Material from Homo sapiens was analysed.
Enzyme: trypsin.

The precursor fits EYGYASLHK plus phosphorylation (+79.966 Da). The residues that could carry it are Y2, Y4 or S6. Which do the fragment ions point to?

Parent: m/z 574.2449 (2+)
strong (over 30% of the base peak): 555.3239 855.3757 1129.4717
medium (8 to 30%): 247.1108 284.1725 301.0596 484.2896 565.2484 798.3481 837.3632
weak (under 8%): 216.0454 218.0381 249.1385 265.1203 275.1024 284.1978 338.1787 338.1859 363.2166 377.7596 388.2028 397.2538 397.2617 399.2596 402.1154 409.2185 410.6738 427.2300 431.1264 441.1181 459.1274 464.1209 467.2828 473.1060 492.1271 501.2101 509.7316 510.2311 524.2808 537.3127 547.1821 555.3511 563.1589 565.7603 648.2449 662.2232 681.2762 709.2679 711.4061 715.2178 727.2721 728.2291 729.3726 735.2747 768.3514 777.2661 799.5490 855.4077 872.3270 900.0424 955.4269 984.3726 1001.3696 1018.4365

Assigned site Y4: EYGY[Phospho]ASLHK. The ion evidence from y6 at 798.3481 and y7 at 855.3757 matches a modified Y4 and not a modification on Y2. For y4 at 484.2896 and y5 at 555.3239, Y4 gives a match and placement on S6 gives none.

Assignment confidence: confident, 99%
Annotated peaks: 855.3757 -> y7 | 555.3239 -> y5 | 837.3632 -> y7-H2O | 565.2484 -> prec-H2O++ | 484.2896 -> y4 | 284.1725 -> y2 | 798.3481 -> y6 | 301.0596 -> int(GY[Phospho]) | 537.3127 -> y5-H2O | 1001.3696 -> b8 | 338.1787 -> int(SLH) | 501.2101 -> y8-NH3++ | 397.2538 -> y3 | 509.7316 -> y8++ | 265.1203 -> a2 | 275.1024 -> b2-H2O | 459.1274 -> int(GY[Phospho]AS) | 464.1209 -> int(YGY[Phospho]) | 1018.4365 -> y8 | 409.2185 -> int(ASLH)